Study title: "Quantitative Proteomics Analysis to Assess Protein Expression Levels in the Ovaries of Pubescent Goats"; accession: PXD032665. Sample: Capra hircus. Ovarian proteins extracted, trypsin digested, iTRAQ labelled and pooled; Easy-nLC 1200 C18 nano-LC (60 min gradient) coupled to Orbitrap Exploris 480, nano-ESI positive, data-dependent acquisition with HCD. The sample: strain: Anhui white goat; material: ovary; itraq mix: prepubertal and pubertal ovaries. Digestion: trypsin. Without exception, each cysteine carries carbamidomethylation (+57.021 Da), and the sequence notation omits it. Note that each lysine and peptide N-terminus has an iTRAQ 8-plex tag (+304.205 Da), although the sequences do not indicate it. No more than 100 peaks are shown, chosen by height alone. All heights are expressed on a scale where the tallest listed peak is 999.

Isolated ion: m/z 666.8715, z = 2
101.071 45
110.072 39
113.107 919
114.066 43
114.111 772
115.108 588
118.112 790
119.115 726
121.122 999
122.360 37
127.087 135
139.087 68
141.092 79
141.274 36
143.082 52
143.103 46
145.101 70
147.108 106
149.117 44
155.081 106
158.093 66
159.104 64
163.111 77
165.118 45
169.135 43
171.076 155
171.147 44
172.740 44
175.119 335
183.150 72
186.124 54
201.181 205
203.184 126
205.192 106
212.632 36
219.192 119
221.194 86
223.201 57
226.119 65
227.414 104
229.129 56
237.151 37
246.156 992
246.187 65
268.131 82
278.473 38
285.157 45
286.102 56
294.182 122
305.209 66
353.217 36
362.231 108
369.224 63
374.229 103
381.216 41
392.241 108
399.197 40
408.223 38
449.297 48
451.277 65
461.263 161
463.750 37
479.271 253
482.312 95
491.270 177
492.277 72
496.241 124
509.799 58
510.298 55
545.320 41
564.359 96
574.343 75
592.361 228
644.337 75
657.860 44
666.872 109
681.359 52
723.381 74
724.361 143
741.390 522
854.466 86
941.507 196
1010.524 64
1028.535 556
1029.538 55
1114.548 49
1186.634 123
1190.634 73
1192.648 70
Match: SSLPPVSDAR (prob. 0.99)
Modifications: only the fixed ones
Formula: C50[13C]7H97N16[15N]O19
Mass error: -5.1 ppm
Matched intensity: 61%
Stretches of unproven order: P5-D8
Fragment ions: y1 = 175.12, y2 = 246.16, y6 = 644.34, y7 = 741.39, y8 = 854.47, y9 = 941.51, b1 = 392.24, b3 = 592.36, y1-NH3 = 158.09, y2-NH3 = 229.13, y7-H2O = 723.38, y7-NH3 = 724.36, b2-H2O = 461.26, a2 = 451.28, prec++ = 666.87, internal PPV = 294.18, internal PPVS = 381.22, internal PPVSD = 496.24, reporter ion = 113.11, reporter ion = 114.11, reporter ion = 115.11, reporter ion = 118.11, reporter ion = 119.12, reporter ion = 121.12